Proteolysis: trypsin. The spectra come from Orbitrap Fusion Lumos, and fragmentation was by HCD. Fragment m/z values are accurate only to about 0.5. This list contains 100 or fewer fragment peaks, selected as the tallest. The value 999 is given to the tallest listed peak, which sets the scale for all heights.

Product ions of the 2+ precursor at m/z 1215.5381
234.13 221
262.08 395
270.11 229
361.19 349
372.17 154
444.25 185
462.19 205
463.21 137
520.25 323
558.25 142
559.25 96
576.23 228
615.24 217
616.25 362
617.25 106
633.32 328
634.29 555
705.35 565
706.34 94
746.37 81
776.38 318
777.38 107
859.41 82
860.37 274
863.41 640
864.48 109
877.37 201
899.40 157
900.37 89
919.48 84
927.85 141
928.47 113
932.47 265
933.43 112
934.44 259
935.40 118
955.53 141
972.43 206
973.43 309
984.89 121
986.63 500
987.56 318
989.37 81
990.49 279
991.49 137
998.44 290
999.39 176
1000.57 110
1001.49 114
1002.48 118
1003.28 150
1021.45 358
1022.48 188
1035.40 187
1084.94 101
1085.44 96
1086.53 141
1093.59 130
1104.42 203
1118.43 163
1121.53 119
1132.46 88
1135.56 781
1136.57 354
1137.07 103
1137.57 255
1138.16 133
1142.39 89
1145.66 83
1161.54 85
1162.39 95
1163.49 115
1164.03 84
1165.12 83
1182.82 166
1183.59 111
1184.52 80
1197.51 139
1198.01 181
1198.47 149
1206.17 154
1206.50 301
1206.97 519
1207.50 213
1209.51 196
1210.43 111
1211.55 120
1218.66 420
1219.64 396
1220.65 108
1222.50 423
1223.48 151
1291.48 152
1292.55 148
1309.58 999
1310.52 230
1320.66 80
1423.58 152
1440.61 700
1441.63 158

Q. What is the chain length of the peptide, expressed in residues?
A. Residues: 24.

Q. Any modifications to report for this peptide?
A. Yes (carbamidomethylation on C2).

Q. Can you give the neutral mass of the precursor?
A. 2429.062 Da, i.e. (m/z − 1.00728) × 2.

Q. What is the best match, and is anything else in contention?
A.
1. TC(+57.02)VTNGPFIMSSNSASAANGNDSK (99%)

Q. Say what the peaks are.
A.
1309.58 y14
1135.56 y12
1440.61 y15
863.41 y9
705.35 y7
634.29 y6
1206.97 precursor-H2O 2+
1222.50 y13
262.08 b2
616.25 b6-NH3 or y6-H2O
1021.45 y11
1136.57 y12 13C
361.19 b3
633.32 b6
520.25 y5
776.38 y8
973.43 b9-NH3
990.49 b9
860.37 b8-NH3
934.44 y10
1310.52 y14 13C
576.23 b5
234.13 y2 or a2
615.24 b6-H2O
972.43 b9-H2O
462.19 b4
1104.42 b10-NH3
877.37 b8
1022.48 y11 13C
444.25 b4-H2O
1441.63 y15 13C
899.40 y18 2+
1423.58 y15-NH3
1223.48 y13 13C
558.25 b5-H2O
991.49 b9 13C
463.21 y4
1093.59 a10
1121.53 b10
935.40 y10 13C
864.48 y9 13C
706.34 y7 13C
859.41 b8-H2O

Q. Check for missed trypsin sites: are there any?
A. None present.